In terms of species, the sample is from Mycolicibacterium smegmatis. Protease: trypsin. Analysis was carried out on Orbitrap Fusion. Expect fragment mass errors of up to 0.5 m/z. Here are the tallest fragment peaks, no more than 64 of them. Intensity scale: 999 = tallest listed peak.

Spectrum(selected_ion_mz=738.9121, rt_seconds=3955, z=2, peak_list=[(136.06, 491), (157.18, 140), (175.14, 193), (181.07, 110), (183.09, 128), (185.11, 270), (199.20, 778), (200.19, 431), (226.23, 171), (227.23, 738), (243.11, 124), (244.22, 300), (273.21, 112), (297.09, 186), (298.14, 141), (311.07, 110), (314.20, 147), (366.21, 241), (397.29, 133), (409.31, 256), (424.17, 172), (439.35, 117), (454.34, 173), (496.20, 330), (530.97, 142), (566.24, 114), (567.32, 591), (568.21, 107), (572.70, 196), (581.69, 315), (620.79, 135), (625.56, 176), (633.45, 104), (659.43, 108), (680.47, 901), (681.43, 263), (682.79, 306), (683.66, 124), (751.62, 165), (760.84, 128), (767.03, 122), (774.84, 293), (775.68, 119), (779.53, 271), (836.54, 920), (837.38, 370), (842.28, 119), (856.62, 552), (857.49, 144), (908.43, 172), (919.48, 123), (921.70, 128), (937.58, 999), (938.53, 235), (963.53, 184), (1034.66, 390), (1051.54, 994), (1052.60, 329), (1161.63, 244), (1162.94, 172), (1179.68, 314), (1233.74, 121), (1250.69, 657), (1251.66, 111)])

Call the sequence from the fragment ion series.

The precursor, m/z 738.9121 with charge state 2+, has neutral mass 1475.810 Da.

From the C-terminus, the y series, with water plus one proton (19.018) as its origin:
y1 175.14: +156.12 = R
y ion 496.20: +321.06 = a gap that this step does not resolve
y ion 567.32: +71.12 = A
y ion 680.47: +113.15 = L/I
y ion 779.53: +99.06 = V
y ion 836.54: +57.01 = G
y ion 937.58: +101.04 = T
y ion 1051.54: +113.96 = N
y ion 1179.68: +128.14 = K/Q
y ion 1250.69: +71.01 = A
From the final y ion to the full peptide (MH+): 226.13 = a gap that fits E + P, or L/I + L/I (order open)

Together the steps give (226.13 Da)A(K/Q)NTGVLA(321.06 Da)R, with each open stretch written as its mass. L = Leu or Ile.

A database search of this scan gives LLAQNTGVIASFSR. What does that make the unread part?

226.13: LL, 226.168 by calculation
321.06: SFS, 321.132 by calculation
Calculated mass 1475.810 Da; observed 1475.810 Da.

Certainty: 99%
Assigned peaks: 157.18 y1-H2O | 175.14 y1 | 199.20 a2 | 227.23 b2 | 244.22 y2-H2O | 409.31 y3 or b4-NH3 | 496.20 y4 | 567.32 y5 | 568.21 y5 isotope | 680.47 y6 | 682.79 y13²⁺ | 779.53 y7 | 836.54 y8 | 837.38 y8 isotope | 937.58 y9 | 938.53 y9 isotope | 963.53 b10-H2O | 1051.54 y10 | 1052.60 y10 isotope | 1161.63 y11-H2O | 1179.68 y11 | 1250.69 y12 | 1251.66 y12 isotope